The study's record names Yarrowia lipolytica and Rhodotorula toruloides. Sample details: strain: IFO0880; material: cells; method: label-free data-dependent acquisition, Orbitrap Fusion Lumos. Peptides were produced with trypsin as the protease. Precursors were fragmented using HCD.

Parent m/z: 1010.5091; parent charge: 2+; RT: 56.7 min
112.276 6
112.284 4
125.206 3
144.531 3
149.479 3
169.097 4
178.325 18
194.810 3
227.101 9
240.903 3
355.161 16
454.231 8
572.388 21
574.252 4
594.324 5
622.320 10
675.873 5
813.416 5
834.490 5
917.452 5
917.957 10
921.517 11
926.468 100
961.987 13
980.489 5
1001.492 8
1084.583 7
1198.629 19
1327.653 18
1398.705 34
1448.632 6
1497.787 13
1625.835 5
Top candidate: PAPEQVAENYSFDGVIRK
Certainty: 99%
Mods: none; Elemental formula: C90H138N24O29; Backbone bonds with an ion: 11 of 17; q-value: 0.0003; Precursor neutral mass: 2019.004 Da
Peak labels: b2 at 169.097 | int PE at 227.101 | int PEQ at 355.161 | int PEQV at 454.231 | y5 at 572.388 | a6 at 594.324 | b6 at 622.320 | y14++ at 813.416 | y7 at 834.490 | y16-H2O++ at 917.452 | y16-NH3++ at 917.957 | y8 at 921.517 | y16++ at 926.468 | y17++ at 961.987 | p-H2O++ at 1001.492 | y9 at 1084.583 | y10 at 1198.629 | y11 at 1327.653 | y12 at 1398.705 | b13 at 1448.632 | y13 at 1497.787 | y14 at 1625.835